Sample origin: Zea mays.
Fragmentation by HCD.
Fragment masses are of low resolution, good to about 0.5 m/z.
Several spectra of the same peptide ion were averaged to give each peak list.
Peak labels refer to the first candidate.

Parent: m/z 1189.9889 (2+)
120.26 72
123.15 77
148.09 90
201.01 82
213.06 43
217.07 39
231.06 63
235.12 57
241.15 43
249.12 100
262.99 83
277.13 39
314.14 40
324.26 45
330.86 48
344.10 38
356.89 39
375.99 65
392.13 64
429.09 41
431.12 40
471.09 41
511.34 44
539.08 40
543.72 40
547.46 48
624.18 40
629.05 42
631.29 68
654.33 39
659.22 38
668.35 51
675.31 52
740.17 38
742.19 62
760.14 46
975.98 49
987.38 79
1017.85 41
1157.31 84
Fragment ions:
ion	m/z
y1 +E	148.09
y2 +T	249.12
y5 +FEE	654.33
b2 +EA	201.01
b3 +I	314.14
b4 +D	429.09
b6 +DS	631.29
b7 +E	760.14
b9 +NL	987.38
imm F	120.26
Call: EAIDDSENLTDFLM[Oxidation]DFEETE
P(correct): 0.90
Share of listed intensity explained: 31%; Backbone bonds with an ion: 9 of 19; Protein: Protein PLASTID TRANSCRIPTIONALLY ACTIVE 12, chloroplastic (PTAC12, B4FZ81); Protein's organism: Zea mays; Order taken from the database: E1-A2, D5-S6, N8-L9, T10-D15, F16-E18